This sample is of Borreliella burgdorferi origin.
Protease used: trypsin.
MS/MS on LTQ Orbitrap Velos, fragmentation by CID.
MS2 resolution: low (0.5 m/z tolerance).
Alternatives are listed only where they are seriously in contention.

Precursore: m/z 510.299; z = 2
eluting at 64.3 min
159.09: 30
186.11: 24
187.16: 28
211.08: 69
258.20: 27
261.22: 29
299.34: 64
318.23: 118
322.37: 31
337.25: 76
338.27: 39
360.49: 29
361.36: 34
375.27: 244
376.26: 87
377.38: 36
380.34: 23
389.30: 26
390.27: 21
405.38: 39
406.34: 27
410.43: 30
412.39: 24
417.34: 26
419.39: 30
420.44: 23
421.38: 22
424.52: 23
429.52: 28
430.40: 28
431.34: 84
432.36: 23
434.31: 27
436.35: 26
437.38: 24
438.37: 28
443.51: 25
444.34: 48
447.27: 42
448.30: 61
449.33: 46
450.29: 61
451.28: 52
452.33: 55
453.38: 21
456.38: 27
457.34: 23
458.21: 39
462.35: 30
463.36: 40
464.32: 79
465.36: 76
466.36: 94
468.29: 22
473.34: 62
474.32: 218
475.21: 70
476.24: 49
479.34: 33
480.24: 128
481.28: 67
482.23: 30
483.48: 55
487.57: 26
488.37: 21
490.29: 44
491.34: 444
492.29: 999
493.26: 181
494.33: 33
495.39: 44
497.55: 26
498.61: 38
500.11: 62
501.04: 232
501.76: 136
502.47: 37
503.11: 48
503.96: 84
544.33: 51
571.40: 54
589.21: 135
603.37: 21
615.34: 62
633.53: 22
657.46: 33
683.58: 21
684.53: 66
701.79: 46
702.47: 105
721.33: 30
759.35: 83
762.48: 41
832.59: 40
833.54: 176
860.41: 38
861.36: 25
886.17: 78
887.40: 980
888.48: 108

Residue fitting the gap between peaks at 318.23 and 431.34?
They sit 113.11 apart, and that matches leucine or isoleucine (L/I) (residue mass 113.08).

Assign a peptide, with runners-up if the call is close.
SVAFAIIGKN
Reliability: near certain, 99%

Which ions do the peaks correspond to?
y2 261.22
y3 318.23
y4 431.34
y7 762.48
y8 833.54
b2 187.16
b3 258.20
b7 702.47
b8 759.35
b9 887.40
b6-H2O 571.40
b7-H2O 684.53
y4 isotope 432.36
b9 isotope 888.48

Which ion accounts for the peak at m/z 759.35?
The identity of the m/z 759.35 peak is b8: the first 8 residues (SVAFAIIG), charge 1+.